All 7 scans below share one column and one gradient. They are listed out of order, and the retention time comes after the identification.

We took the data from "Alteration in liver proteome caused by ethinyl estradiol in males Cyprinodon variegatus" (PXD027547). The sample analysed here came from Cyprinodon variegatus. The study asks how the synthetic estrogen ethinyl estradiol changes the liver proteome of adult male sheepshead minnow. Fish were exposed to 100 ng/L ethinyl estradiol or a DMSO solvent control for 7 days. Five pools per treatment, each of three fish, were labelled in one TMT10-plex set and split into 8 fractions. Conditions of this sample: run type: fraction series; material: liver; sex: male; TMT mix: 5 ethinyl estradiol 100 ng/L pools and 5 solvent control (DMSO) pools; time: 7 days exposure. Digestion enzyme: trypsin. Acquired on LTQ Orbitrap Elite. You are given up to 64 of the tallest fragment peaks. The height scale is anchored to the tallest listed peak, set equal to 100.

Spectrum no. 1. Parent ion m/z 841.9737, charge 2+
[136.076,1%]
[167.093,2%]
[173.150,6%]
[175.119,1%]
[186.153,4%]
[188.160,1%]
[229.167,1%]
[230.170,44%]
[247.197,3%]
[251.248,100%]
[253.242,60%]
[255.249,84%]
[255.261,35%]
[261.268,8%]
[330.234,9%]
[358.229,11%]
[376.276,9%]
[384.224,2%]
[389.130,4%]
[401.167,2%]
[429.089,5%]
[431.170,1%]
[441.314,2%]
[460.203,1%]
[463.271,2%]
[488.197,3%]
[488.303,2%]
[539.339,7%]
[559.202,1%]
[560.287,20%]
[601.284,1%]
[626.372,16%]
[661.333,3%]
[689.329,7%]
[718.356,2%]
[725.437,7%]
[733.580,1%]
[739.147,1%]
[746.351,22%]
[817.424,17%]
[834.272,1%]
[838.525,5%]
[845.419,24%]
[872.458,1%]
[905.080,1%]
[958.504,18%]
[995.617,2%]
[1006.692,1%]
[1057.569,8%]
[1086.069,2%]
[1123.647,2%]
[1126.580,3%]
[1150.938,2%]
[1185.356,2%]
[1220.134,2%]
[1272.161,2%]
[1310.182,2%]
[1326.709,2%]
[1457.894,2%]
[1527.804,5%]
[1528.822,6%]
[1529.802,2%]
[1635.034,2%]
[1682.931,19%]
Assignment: (+229.16)-QSDEGVLVSYK(+229.16) - 0.99
Peak annotations: 136.076 = Imm-Y, 230.170 = cleaved tag, 330.234 = a1, 358.229 = b1, 376.276 = y1, 389.130 = int(SDEG), 401.167 = int(DEGV), 539.339 = y2, 560.287 = b3, 626.372 = y3, 661.333 = a4, 689.329 = b4, 718.356 = a5, 725.437 = y4, 746.351 = b5, 817.424 = a6, 838.525 = y5, 845.419 = b6, 958.504 = b7, 1057.569 = b8, 1123.647 = y8, 1682.931 = p
tR = 101.9 min

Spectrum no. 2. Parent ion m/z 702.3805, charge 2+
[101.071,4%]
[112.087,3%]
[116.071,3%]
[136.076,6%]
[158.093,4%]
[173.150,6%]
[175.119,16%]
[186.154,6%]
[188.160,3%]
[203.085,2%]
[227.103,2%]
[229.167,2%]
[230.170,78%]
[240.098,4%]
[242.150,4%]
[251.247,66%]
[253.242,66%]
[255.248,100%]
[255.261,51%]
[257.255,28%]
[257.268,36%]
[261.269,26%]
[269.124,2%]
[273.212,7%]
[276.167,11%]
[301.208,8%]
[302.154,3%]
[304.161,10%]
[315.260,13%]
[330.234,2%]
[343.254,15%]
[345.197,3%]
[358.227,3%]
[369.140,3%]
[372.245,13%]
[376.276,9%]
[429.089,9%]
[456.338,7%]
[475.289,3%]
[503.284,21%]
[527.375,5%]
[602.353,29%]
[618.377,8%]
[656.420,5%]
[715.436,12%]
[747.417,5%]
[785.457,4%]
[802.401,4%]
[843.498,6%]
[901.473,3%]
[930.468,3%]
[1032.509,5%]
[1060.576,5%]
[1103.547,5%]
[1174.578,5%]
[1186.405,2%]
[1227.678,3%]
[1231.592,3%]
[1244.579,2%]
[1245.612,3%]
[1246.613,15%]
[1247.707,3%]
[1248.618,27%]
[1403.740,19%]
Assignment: (+229.16)-AAMVLQQEER - 0.99
Peak annotations: 101.071 = Imm-Q, 112.087 = Imm-R-NH3, 158.093 = y1-NH3, 175.119 = y1, 230.170 = cleaved tag, 273.212 = a1, 301.208 = b1, 304.161 = y2, 372.245 = b2, 475.289 = a3, 503.284 = b3, 602.353 = b4, 715.436 = b5, 802.401 = y6, 843.498 = b6, 901.473 = y7, 1032.509 = y8, 1103.547 = y9
tR = 83.3 min

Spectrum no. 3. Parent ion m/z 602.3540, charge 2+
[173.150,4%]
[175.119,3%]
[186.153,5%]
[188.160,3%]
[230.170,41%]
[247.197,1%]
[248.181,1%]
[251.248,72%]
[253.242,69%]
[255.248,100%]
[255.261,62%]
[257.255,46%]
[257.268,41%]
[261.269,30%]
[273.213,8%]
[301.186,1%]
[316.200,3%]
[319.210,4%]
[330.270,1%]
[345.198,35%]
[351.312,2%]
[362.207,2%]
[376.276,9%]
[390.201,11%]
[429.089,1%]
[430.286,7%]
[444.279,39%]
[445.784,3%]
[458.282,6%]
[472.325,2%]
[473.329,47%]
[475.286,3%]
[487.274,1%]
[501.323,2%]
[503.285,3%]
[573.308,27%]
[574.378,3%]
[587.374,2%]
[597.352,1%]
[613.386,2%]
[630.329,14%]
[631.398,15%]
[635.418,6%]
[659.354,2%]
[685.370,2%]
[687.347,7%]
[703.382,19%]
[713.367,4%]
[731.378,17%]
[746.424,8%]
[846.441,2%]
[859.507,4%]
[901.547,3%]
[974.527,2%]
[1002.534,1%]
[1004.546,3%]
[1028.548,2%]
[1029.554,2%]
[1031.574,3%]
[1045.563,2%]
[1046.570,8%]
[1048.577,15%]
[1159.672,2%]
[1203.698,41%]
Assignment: (+229.16)-DIDGTPK(+229.16) - 0.99
Peak annotations: 230.170 = cleaved tag, 316.200 = y4^2+, 345.198 = b1, 376.276 = y1, 430.286 = a2, 458.282 = b2, 473.329 = y2, 573.308 = b3, 574.378 = y3, 613.386 = y4-H2O, 630.329 = b4, 631.398 = y4, 703.382 = a5, 713.367 = b5-H2O, 731.378 = b5, 746.424 = y5, 859.507 = y6, 1203.698 = p
tR = 68.8 min

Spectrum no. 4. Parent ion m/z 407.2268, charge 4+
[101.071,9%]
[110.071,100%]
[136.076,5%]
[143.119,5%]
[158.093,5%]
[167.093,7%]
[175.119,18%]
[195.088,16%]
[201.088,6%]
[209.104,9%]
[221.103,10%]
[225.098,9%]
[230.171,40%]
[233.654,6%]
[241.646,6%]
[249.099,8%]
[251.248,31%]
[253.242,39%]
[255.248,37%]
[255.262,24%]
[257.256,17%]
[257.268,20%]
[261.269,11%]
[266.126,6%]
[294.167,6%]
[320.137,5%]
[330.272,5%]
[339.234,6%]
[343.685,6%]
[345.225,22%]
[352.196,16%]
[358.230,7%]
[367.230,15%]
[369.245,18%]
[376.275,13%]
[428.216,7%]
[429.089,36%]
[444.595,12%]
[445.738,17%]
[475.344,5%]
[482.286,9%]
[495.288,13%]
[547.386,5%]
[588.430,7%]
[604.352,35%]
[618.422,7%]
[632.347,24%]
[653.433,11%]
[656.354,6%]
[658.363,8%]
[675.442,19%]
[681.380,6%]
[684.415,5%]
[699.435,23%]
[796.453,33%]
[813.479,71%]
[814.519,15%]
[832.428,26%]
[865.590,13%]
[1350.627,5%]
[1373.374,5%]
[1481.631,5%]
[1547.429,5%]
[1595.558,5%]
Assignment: (+229.16)-HQHAELAQHAVR - 0.99
Peak annotations: 101.071 = Imm-Q, 110.071 = Imm-H, 158.093 = y1-NH3, 175.119 = y1, 230.171 = cleaved tag, 241.646 = y4^2+, 339.234 = a1, 343.685 = b4-NH3^2+, 345.225 = y3, 352.196 = b4^2+, 367.230 = b1, 482.286 = y4, 495.288 = b2, 604.352 = a3, 632.347 = b3, 681.380 = y6, 832.428 = b5
tR = 31.6 min

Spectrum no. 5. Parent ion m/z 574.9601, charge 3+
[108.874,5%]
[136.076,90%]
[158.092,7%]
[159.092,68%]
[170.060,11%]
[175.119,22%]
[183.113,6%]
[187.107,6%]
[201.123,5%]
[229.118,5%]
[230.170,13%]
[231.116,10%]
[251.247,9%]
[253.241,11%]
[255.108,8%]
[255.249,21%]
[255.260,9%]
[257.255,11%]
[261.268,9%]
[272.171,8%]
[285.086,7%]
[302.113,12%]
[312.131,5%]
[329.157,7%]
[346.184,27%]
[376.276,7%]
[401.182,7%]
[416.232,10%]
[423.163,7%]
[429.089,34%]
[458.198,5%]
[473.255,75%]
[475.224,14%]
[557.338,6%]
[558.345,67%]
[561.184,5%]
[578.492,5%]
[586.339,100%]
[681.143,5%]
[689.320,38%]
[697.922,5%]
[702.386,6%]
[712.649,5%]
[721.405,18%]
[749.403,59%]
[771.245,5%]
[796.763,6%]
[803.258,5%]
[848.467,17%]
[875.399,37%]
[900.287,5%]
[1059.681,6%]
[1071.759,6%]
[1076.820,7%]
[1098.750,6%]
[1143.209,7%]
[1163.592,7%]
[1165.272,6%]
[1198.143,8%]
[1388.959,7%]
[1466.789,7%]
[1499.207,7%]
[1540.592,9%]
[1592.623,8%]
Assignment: (+229.16)-GEGIYVWDVEGNR - 0.99
Peak annotations: 136.076 = Imm-Y, 158.092 = y1-NH3, 159.092 = Imm-W, 175.119 = y1, 201.123 = int(VE-CO), 229.118 = int(VE), 230.170 = cleaved tag, 302.113 = int(WD), 329.157 = y3-NH3, 346.184 = y3, 401.182 = int(VWD), 416.232 = b2, 458.198 = y4-NH3, 473.255 = b3, 475.224 = y4, 558.345 = a4, 586.339 = b4, 689.320 = y6, 721.405 = a5, 749.403 = b5, 848.467 = b6, 875.399 = y7
tR = 128.1 min

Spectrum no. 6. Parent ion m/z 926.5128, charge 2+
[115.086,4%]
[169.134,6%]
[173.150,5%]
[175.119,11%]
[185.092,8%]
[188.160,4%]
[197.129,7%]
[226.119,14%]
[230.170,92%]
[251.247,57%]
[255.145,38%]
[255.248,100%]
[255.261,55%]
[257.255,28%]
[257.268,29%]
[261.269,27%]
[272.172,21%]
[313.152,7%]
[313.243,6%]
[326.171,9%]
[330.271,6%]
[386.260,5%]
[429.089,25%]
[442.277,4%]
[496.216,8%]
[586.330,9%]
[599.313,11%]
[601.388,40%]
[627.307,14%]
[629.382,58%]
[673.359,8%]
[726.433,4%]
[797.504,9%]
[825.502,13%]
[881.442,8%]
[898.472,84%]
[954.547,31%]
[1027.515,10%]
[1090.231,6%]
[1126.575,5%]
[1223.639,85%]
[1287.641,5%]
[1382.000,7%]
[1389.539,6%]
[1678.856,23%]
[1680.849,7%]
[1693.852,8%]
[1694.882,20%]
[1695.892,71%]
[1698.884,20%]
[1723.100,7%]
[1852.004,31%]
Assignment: (+42.01)-AASK(+229.16)PVEPQSGSGLPR - 0.99
Peak annotations: 175.119 = y1, 185.092 = b2, 230.170 = cleaved tag, 255.145 = y2-NH3, 272.172 = y2, 313.152 = int(PQS), 326.171 = int(PVE), 442.277 = y4, 586.330 = y6, 601.388 = a4, 629.382 = b4, 673.359 = y7, 726.433 = b5, 797.504 = a6, 825.502 = b6, 881.442 = y9-NH3, 898.472 = y9, 954.547 = b7, 1027.515 = y10, 1126.575 = y11, 1223.639 = y12, 1852.004 = p
tR = 79.6 min

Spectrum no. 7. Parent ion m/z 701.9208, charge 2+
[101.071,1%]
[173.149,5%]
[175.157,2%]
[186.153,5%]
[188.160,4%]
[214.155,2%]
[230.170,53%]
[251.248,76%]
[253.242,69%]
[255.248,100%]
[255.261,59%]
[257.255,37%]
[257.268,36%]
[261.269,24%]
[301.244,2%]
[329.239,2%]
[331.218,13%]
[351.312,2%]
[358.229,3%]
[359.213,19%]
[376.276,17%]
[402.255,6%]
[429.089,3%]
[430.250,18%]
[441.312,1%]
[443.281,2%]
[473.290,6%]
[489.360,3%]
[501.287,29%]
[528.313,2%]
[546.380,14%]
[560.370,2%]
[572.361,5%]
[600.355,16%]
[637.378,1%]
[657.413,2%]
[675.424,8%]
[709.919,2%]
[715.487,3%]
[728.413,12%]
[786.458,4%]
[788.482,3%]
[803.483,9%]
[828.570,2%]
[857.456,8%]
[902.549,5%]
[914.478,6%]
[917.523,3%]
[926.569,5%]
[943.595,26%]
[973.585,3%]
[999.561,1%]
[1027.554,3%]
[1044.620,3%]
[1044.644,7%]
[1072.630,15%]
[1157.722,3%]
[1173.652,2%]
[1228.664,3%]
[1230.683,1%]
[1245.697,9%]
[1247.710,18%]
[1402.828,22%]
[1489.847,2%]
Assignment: (+229.16)-EAAVQEGLK(+229.16) - 0.99
Peak annotations: 101.071 = Imm-Q, 230.170 = cleaved tag, 331.218 = a1, 359.213 = b1, 376.276 = y1, 402.255 = a2, 430.250 = b2, 473.290 = a3, 489.360 = y2, 501.287 = b3, 546.380 = y3, 572.361 = a4, 600.355 = b4, 657.413 = y4-H2O, 675.424 = y4, 728.413 = b5, 786.458 = y5-NH3, 803.483 = y5, 857.456 = b6, 902.549 = y6, 914.478 = b7, 973.585 = y7, 999.561 = a8, 1027.554 = b8, 1044.620 = y8, 1402.828 = p
tR = 79.3 min